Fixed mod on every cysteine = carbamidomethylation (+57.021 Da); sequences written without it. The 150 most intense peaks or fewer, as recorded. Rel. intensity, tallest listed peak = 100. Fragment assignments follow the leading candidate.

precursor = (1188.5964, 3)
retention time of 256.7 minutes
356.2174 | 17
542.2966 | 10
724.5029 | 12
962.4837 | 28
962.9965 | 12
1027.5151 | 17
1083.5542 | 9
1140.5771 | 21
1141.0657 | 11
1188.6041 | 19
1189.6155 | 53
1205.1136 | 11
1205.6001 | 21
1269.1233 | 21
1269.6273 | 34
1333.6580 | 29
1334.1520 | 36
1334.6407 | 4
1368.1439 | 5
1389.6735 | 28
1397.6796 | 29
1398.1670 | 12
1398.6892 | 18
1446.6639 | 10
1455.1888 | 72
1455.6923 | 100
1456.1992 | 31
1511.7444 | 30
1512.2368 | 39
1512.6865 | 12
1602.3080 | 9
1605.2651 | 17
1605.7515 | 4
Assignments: [(724.5029, "y6"), (962.4837, "y17^2+"), (1083.5542, "y19^2+ +LE"), (1140.5771, "y20^2+ +N"), (1205.1136, "y21^2+ +E"), (1269.1233, "y22^2+ +Q"), (1333.6580, "y23^2+ +E"), (1397.6796, "y24^2+ +Q"), (1455.1888, "y25^2+ +D"), (356.2174, "b3 +LLE"), (542.2966, "b4 +W"), (1027.5151, "b8"), (1511.7444, "b12"), (1446.6639, "y25-NH3^2+"), (1269.6273, "y22^2+ 13C"), (1334.1520, "y23^2+ 13C"), (1455.6923, "y25^2+ 13C"), (1456.1992, "y25^2+ 13C2")]
Match: LLEWLDQEQENLEGASFYSDSRNDLPLLLR
Posterior probability: 90%
Other candidates: none close
Modifications: none; Chemical formula: C158H243N41O53; Calculated monoisotopic mass: 3562.7580 Da; Precursor mass error: +2.6 ppm; Intensity explained: 66%; Cleavages seen: 12 of 29; Precursor neutral mass: 3562.767 Da

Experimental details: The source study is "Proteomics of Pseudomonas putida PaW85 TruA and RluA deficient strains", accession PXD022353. The material is from Pseudomonas putida KT2440. The sample: strain: PaW85 (KT2440 isogenic); material: whole cells; genotype: wild type; medium: M9 glucose + casamino acids; time: mid-log phase. The sample was digested using trypsin. MS used: LTQ Orbitrap XL.